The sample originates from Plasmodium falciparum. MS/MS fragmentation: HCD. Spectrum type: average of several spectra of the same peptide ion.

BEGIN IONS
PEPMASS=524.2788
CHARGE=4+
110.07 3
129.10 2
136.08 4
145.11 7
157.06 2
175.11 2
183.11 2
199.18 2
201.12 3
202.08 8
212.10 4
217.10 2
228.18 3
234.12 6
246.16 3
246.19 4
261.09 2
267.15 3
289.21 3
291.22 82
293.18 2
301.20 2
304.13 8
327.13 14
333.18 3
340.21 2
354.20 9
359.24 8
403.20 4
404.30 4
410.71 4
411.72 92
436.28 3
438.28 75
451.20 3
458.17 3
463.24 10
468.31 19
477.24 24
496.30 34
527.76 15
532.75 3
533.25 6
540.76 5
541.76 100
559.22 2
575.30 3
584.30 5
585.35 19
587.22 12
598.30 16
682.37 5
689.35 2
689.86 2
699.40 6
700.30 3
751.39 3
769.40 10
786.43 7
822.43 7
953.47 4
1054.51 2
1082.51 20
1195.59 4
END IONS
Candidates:
1. (+144.10)-TLHPNDMEILSNFFK(+144.10) | 0.99
Theoretical neutral mass: 2093.0859 Da
Assignments: 541.76 is b8(2+); 411.72 is b6(2+); 291.22 is y1; 438.28 is y2; 496.30 is b3; 477.24 is b7(2+); 1082.51 is b8; 468.31 is a3; 585.35 is y3; 598.30 is b9(2+); 327.13 is internal PND; 587.22 is internal PNDME; 769.40 is y5-NH3; 354.20 is b5(2+); 202.08 is internal SN; 359.24 is b2; 786.43 is y5; 822.43 is b6; 145.11 is cleaved tag; 699.40 is y4; 533.25 is b8-NH3(2+); 682.37 is y4-NH3; 953.47 is b7; 212.10 is internal PN; 403.20 is b6-NH3(2+); 1195.59 is b9; 458.17 is internal PNDM; 201.12 is internal LS; 110.07 is Imm-H; 532.75 is b8-H2O(2+); 700.30 is internal PNDMEI; 246.16 is b1; 261.09 is internal ME; 689.86 is b11-H2O(2+) iso1; 183.11 is internal LS-H2O; 689.35 is b11-H2O(2+); 1054.51 is a8; 293.18 is y3(2+)